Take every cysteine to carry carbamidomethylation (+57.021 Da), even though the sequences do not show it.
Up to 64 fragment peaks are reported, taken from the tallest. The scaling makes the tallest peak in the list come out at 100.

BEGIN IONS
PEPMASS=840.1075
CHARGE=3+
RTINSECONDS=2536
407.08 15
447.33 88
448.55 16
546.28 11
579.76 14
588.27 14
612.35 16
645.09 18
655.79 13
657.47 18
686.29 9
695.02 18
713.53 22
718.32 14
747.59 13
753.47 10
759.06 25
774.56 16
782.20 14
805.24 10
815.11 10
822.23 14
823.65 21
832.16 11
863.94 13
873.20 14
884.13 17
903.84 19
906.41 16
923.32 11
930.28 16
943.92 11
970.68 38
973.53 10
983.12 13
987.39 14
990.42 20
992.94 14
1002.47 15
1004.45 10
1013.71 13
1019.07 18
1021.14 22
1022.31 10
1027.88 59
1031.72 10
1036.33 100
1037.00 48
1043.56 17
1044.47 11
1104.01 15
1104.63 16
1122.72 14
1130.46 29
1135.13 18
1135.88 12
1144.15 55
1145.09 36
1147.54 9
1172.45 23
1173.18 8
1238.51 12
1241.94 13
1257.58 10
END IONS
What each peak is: y4 at 447.33, y5 +V at 546.28, y7 +DL at 774.56, y9 +S(+27.99)I at 1002.47, y10 +Q at 1130.46, y16++ at 903.84, b6 at 612.35, b7 +T at 713.53, b14++ at 759.06, b16++ +S(+27.99)I at 873.20, b18++ +DL at 987.39, b19++ +V at 1036.33, b21++ +SQ at 1144.15
First choice: RLGATITPTDSFQQS(+27.99)IDLVSQGR (prob. 40%); else none of these (prob. 60%)

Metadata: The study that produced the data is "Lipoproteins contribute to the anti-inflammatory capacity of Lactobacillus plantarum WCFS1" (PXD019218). The sample was prepared from Lactiplantibacillus plantarum WCFS1. Lactobacillus plantarum WCFS1 wild type and its lgt (prolipoprotein diacylglyceryl transferase) deletion mutant were compared by proteomics of culture supernatant proteins. The aim was to see how loss of lipoprotein acylation changes the secreted proteins, including release of lipoproteins. Conditions of this sample: strain: WCFS1; material: culture supernatant proteins; medium: chemically defined medium; extract: TCA precipitation, SDS-PAGE gel slices; genotype: lgt deletion mutant; fraction: gel slice 5. Protease used: trypsin. How were the spectra acquired? On LTQ Orbitrap, using CID. Expect fragment mass errors of up to 0.5 m/z.